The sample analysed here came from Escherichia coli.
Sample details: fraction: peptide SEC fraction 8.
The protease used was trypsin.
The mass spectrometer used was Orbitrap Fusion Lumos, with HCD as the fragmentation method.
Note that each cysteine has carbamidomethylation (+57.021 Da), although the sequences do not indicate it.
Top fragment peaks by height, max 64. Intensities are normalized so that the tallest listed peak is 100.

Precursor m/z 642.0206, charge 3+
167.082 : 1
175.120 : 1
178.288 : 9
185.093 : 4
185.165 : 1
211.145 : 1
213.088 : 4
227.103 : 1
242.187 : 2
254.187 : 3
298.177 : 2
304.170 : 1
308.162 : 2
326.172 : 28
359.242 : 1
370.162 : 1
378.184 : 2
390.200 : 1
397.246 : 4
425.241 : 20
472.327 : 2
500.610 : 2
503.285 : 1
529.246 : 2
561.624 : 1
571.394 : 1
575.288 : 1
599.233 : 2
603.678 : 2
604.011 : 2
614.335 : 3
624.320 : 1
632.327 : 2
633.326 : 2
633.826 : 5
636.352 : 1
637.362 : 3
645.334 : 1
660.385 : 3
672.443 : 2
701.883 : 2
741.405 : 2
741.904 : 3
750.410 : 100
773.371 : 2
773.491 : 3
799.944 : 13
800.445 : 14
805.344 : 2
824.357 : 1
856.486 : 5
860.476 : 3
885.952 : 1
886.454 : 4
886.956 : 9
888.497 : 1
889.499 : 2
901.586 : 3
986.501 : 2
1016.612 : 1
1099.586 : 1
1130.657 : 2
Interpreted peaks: 175.120 -> y1 +R, 359.242 -> y3 +AL, 472.327 -> y4 +I, 571.394 -> y5 +V, 672.443 -> y6 +T, 773.491 -> y7 +T, 901.586 -> y8 +K, 1016.612 -> y9 +D, 1130.657 -> y10 +N, 637.362 -> y11++ +E(+14.02), 701.883 -> y12++ +E, 750.410 -> y13++ +P, 799.944 -> y14++ +V, 856.486 -> y15++ +L, 603.678 -> y16+++ +P, 213.088 -> b2 +DP, 326.172 -> b3 +L, 425.241 -> b4 +V, 741.405 -> y13-H2O++, 741.904 -> y13-NH3++, 308.162 -> b3-H2O, 633.326 -> b6-H2O, 185.093 -> a2, 298.177 -> a3, 397.246 -> a4, 211.145 -> int(PL), 227.103 -> int(PE), 370.162 -> int(PEE(+14.02)), 599.233 -> int(PEE(+14.02)ND), 604.011 -> y16+++ iso1, 800.445 -> y14++ iso1
Best match: DPLVPEE(+14.02)NDKTTVIALR
How sure: highly likely, 85%
Modifications: methylation on E7
Theoretical neutral mass: 1923.0313 Da
Precursor mass error: +4.5 ppm
Matched intensity: 76%
Cleavages seen: 15 of 16
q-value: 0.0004
Protein: DNA-directed RNA polymerase subunit omega (rpoZ, P0A802)
Residues: 36-52
Taxon: Escherichia coli
Precursor neutral mass: 1923.040 Da